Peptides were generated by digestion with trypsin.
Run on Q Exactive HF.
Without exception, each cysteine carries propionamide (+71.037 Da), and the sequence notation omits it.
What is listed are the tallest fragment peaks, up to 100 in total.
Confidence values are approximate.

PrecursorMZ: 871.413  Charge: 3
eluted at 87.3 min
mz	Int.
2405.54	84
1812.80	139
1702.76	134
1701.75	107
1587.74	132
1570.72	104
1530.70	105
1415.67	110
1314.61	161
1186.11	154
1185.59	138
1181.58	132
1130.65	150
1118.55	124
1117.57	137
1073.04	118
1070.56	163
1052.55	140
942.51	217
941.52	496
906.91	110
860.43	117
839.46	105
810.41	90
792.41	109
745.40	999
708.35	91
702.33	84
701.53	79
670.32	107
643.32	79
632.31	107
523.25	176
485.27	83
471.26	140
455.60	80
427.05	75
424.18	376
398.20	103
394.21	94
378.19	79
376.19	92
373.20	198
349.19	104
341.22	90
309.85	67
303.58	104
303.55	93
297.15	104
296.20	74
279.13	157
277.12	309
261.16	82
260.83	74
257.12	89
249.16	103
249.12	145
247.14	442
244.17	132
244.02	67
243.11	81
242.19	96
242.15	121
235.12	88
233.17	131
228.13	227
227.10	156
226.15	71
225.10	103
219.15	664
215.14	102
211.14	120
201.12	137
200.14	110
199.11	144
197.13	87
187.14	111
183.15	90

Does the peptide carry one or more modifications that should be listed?
No.

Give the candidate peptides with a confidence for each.
FVFEFIQNGDTDEEPVPHLHEL
Estimated probability: 0.99
Lower-ranked matches: -

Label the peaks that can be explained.
745.40 [y_6]; 219.15 [a_2]; 941.52 [y_8]; 247.14 [b_2]; 424.18 [int. FEF]; 277.12 [int. FE]; 373.20 [y_6²⁺]; 523.25 [b_4]; 1070.56 [y_9]; 1314.61 [y_11]; 227.10 [int. EP]; 249.12 [int. FE-CO]; 199.11 [int. EP-CO]; 471.26 [y_8²⁺]; 1052.55 [y_9-H2O]; 1812.80 [y_16-NH3]; 1587.74 [y_14]; 1181.58 [y_10-H2O]; 233.17 [int. FI-CO]; 242.15 [int. IQ]; 906.91 [y_16-NH3²⁺]; 1415.67 [y_12]; 1701.75 [y_15]; 670.32 [b_5]; 1530.70 [y_13]; 398.20 [y_3]; 394.21 [b_3]; 376.19 [int. VFE]; 708.35 [y_12²⁺]; 235.12 [int. PH]; 197.13 [int. PV]; 261.16 [int. FI]; 243.11 [int. QN]

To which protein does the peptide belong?
N-fatty-acyl-amino acid synthase/hydrolase PM20D1 (PM20D1, E1BJX8), residues 482 to 503.

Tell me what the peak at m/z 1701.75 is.
Peak m/z 1701.75 -> y_15: the last 15 residues (NGDTDEEPVPHLHEL), charge 1+.

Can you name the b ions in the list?
b2, b3, b4 and b5.

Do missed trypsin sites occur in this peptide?
No site was missed.